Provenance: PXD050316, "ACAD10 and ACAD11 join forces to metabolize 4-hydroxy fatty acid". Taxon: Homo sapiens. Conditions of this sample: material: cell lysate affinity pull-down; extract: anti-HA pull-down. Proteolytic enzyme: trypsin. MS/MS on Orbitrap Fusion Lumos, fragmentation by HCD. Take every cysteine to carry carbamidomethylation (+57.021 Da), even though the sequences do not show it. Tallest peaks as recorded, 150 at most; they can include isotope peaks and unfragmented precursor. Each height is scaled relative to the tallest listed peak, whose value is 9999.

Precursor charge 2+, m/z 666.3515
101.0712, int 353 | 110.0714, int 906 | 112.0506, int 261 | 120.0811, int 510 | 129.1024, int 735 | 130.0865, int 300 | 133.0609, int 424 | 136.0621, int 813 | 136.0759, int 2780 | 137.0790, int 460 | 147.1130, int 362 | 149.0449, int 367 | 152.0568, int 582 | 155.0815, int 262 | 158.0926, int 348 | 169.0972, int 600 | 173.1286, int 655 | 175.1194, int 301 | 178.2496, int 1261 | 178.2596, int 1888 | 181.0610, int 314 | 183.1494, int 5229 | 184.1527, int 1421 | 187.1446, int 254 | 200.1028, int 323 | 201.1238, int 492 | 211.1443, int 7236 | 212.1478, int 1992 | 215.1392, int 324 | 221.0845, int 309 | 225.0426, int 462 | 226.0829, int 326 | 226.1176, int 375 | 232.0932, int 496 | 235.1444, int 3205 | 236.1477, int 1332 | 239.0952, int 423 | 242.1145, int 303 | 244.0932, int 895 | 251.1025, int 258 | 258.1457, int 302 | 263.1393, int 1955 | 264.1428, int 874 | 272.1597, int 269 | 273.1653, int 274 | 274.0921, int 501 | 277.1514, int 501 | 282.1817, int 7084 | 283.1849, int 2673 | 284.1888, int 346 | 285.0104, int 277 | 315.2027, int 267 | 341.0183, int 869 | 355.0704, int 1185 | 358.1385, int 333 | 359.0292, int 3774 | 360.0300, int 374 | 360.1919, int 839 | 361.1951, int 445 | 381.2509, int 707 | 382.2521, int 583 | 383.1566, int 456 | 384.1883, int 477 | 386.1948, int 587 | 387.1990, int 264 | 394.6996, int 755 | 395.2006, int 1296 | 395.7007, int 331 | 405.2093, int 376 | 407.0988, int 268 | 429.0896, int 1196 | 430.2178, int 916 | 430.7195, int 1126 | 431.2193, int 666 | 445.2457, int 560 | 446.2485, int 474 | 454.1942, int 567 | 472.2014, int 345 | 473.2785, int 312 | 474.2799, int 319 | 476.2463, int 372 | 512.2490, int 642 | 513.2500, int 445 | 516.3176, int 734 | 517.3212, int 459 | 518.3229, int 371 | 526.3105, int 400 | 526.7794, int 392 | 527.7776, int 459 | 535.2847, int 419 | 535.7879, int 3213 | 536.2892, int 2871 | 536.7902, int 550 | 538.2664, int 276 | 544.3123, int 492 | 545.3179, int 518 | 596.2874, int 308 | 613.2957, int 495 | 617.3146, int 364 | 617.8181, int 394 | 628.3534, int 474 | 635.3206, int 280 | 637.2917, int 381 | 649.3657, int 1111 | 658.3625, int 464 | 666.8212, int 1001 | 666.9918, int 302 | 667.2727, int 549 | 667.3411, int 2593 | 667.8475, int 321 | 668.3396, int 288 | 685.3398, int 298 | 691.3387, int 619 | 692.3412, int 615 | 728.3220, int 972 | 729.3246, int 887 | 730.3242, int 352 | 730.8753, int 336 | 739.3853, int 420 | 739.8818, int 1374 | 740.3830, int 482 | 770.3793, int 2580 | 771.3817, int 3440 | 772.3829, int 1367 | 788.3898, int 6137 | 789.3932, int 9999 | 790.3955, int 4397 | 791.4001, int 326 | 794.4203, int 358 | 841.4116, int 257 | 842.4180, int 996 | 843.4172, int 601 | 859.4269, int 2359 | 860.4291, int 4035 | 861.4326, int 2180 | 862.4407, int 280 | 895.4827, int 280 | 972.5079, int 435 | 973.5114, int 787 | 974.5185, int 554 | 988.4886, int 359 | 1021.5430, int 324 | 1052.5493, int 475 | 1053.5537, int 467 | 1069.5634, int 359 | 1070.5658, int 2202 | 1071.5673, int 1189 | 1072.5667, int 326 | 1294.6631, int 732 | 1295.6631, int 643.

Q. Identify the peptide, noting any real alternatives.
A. {"KGSSINWSLPDK": "95%"}

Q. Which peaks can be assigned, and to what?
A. 129.1024 is y1-18, 130.0865 is y1-17, 147.1130 is y1, 169.0972 is b2-17, 360.1919 is b4, 361.1951 is b4 isotope, 430.2178 is y7^2, 430.7195 is b8^2, 431.2193 is b8^2 isotope, 473.2785 is b5, 526.7794 is b10-18^2, 535.7879 is b10^2, 536.2892 is b10^2 isotope, 536.7902 is b10^2 2nd isotope, 841.4116 is y7-18, 842.4180 is b8-18, 843.4172 is b8-18 isotope, 859.4269 is y7, 860.4291 is b8, 861.4326 is b8 isotope, 862.4407 is b8 2nd isotope, 972.5079 is y8, 973.5114 is b9, 974.5185 is b9 isotope, 1052.5493 is b10-18, 1053.5537 is b10-18 isotope, 1070.5658 is b10, 1071.5673 is b10 isotope, 1072.5667 is b10 2nd isotope

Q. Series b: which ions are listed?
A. b4, b5, b8, b9 and b10.